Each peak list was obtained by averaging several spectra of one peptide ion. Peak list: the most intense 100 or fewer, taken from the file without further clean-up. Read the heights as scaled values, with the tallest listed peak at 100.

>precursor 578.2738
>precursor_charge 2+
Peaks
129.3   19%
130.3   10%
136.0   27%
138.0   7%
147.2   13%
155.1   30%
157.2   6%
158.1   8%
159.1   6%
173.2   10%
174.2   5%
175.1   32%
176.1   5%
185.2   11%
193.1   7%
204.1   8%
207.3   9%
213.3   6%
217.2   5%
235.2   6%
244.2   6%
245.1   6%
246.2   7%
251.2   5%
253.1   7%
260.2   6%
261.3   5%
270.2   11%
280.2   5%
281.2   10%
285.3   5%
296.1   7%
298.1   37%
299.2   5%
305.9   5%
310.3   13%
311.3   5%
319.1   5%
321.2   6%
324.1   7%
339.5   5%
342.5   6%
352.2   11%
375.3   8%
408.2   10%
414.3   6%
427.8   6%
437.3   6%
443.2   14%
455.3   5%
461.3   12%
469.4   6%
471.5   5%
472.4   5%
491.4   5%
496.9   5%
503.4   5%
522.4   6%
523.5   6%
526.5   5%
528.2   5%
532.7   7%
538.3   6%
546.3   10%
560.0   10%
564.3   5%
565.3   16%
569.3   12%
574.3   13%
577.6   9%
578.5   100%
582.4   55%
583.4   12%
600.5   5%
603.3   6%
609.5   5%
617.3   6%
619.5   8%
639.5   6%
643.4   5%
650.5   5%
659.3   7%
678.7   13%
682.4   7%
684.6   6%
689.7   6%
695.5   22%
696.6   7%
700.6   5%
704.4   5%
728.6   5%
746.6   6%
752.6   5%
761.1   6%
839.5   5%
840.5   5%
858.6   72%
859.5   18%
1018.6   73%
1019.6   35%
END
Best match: HC(+57.02)YIPFYR (99%)
Modified residues: carbamidomethylation on C2; Molecular formula: C55H74N14O12S; Matched intensity: 44%; Backbone bonds with an ion: 5 of 7; Residues whose order the peaks leave open: P5-Y7
Interpreted peaks: y1 175.1; y4 582.4; y5 695.5; y6 858.6; y7 1018.6; b2 298.1; b3 461.3; b4 574.3; y1-H2O 157.2; y1-NH3 158.1; y2-NH3 321.2; y4-NH3 565.3; b2-H2O 280.2; b3-H2O 443.2; a2 270.2; a4 546.3; a5 643.4; precursor-H2O^2 569.3; imm. Y 136.0; y4+i 583.4; y5+i 696.6; y6+i 859.5; y7+i 1019.6

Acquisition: Source organism: Zea mays. The method of fragmentation was HCD. Expect fragment mass errors of up to 0.5 m/z.